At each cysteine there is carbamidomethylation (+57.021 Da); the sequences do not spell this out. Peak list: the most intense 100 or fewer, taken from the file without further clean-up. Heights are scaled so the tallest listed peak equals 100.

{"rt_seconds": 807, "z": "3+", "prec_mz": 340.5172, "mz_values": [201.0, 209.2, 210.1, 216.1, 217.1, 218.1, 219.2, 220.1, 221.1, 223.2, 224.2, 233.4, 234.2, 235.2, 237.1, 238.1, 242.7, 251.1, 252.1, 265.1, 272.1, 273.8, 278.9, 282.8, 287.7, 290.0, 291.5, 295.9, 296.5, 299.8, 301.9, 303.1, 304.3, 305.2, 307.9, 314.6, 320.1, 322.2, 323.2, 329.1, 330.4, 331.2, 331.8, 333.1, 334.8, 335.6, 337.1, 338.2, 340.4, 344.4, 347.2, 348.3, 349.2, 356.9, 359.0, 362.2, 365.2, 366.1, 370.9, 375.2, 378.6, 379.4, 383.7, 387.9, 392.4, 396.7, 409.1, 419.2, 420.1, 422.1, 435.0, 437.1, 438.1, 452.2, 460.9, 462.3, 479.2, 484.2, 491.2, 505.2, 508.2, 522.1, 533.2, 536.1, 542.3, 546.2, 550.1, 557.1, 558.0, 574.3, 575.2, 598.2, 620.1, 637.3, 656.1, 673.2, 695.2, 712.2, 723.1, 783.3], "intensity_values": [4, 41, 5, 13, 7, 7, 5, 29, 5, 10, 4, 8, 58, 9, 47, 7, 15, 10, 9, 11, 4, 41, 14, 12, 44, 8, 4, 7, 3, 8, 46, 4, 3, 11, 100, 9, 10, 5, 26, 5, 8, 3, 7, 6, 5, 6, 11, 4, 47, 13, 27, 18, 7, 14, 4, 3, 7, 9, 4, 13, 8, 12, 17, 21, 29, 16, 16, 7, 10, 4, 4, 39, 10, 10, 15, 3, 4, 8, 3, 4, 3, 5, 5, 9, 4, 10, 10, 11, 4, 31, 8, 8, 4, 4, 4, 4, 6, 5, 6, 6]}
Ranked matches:
1. VHANNHISK: firm
Mods: none
Molecular formula: C43H70N16O13
Calculated mass: 1018.5308 Da
Precursor mass error: -1.0 ppm
Explained intensity: 35%
Backbone bonds with an ion: 8 of 8
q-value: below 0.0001
Source protein: Ribonucleoside-diphosphate reductase subunit alpha (nrdE, P50620)
Taxon: Bacillus subtilis
Measured neutral mass: 1018.530 Da
Peaks accounted for: a_2 = 209.2, y_2-H2O = 216.1, y_2 = 234.2, b_2 = 237.1, y_4²⁺ = 242.7, y_8³⁺ or b_3 = 307.9, b_6²⁺ = 337.1, y_3 = 347.2, y_6²⁺ = 356.9, y_7²⁺ = 392.4, b_4 = 422.1, b_8²⁺ = 437.1, y_8²⁺ = 460.9, y_4 = 484.2, b_5 = 536.1, y_5 = 598.2, b_6 = 673.2, y_7 = 783.3

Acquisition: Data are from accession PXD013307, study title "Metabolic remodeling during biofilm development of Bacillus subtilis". Biological source: Bacillus subtilis subsp. subtilis NCIB 3610 = ATCC 6051 = DSM 10. Sample details: strain: NCIB 3610; material: pellicle biofilm cells; time: 32 h. Proteolysis was carried out with trypsin. The fragments were produced by HCD. Low-resolution MS/MS; allow 0.5 m/z on fragment masses.